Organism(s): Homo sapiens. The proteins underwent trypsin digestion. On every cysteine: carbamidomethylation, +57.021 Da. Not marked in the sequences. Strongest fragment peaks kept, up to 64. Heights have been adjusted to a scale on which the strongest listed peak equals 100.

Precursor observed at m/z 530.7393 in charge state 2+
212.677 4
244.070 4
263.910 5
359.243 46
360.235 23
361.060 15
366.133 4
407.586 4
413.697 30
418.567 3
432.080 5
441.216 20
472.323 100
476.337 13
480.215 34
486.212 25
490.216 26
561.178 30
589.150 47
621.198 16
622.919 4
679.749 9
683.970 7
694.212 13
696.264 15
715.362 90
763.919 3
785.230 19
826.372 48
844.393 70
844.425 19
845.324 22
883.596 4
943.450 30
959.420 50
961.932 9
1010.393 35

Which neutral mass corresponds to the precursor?
Take the m/z, subtract 1.00728, multiply what remains by 2, and you get 1059.464 Da.

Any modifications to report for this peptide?
Yes, list phosphorylation on Y4.

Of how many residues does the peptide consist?
8 residues.

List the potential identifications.
1. TDEY(+79.97)LLAR: firm, 99%

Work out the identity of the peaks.
m/z 359.243: y3
m/z 472.323: y4
m/z 715.362: y5
m/z 844.393: y6
m/z 959.420: y7
m/z 480.215: y7(2+)
m/z 589.150: b4
m/z 826.372: y6-H2O
m/z 413.697: y6-H2O(2+)

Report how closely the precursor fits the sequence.
The calculated value is m/z 530.7392, and the resulting error is +0.2 ppm.

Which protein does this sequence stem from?
Disabled homolog 2 (DAB2, P98082), residues 35 to 42.

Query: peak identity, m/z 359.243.
The ion y3 accounts for m/z 359.243: the last 3 residues (LAR), charge 1+.